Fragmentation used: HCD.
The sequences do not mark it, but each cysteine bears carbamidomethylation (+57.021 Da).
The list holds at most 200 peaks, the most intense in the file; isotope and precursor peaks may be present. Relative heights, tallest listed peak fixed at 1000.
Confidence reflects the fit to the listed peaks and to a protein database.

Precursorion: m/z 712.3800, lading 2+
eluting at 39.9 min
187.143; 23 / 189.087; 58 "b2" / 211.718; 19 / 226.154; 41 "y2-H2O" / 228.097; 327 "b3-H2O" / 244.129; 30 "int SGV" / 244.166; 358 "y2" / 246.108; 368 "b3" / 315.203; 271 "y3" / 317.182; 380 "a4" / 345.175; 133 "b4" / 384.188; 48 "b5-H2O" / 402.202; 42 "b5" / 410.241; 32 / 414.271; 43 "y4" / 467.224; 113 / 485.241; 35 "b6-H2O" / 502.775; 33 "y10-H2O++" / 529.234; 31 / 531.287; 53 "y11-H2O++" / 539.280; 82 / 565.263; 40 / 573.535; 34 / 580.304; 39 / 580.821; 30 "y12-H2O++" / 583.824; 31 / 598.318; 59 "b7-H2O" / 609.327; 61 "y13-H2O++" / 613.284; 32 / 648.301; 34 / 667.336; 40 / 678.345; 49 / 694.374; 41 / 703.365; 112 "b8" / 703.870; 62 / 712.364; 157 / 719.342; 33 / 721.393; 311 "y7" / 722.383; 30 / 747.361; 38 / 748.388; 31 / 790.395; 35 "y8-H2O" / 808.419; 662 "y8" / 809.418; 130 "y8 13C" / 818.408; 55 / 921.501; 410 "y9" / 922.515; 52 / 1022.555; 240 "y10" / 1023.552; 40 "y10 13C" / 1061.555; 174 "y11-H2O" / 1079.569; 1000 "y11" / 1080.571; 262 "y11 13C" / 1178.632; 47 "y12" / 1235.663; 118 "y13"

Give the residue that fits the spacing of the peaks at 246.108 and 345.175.
The observed gap, 99.067, agrees with the residue mass of valine (V), 99.068.

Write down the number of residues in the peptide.
15 residues in total.

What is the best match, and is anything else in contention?
  TSGVGTLSGSYVAPK 99%

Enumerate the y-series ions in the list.
y2, y3, y4, y7, y8, y9, y10, y11, y12 and y13.

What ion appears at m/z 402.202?
The signal at m/z 402.202 corresponds to b5, namely the first 5 residues (TSGVG), charge 1+.

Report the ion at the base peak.
m/z 1079.569 represents y11, namely the last 11 residues (GTLSGSYVAPK), charge 1+.